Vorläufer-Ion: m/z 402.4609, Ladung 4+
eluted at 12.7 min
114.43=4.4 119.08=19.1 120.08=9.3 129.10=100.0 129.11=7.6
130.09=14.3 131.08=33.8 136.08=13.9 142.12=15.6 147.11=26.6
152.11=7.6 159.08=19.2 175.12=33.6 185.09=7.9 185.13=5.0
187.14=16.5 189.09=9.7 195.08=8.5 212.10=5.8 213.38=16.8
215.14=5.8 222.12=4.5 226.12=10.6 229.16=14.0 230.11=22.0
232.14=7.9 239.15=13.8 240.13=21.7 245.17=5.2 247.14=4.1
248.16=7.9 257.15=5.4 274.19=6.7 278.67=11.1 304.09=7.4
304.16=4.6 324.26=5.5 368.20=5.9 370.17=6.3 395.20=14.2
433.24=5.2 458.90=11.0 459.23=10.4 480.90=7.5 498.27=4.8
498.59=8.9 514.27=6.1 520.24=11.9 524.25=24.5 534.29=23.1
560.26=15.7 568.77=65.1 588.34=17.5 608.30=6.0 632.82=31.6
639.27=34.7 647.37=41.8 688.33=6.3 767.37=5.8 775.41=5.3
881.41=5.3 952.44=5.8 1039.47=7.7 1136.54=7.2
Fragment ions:
mz,ion
129.11,R immonium
136.08,Y immonium
175.12,y1
187.14,a2
215.14,b2
232.14,y2
370.17,internal PSAN
395.20,y3
459.23,b12^3
498.27,internal PSANK
498.59,y13^3
520.24,y9^2
524.25,y4
560.26,y10-NH3^2
568.77,y10^2
632.82,y11^2
639.27,y5
688.33,y12-NH3^2
767.37,y6
881.41,y7
952.44,y8
1039.47,y9
1136.54,y10
Possible identities:
#1 LTQKPSANKDQ(deam)YGR | 99%
Mods: deamidation on Q11 | Elemental formula: C68H111N21O24 | Calculated mass: 1605.8111 Da | Matched intensity: 38% | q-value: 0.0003

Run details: This one is from Maribacter sp. MAR_2009_72. Cells pelleted, bead-beating lysis, short SDS-PAGE run, in-gel trypsin digestion, C18 desalting; EASY-nLC 1200 with self-packed C18 column, 85 min gradient, Q Exactive HF data-dependent top 15 acquisition, label-free quantification. The proteins were cleaved with trypsin. Spectra were acquired by HCD fragmentation; the instrument was Q Exactive HF.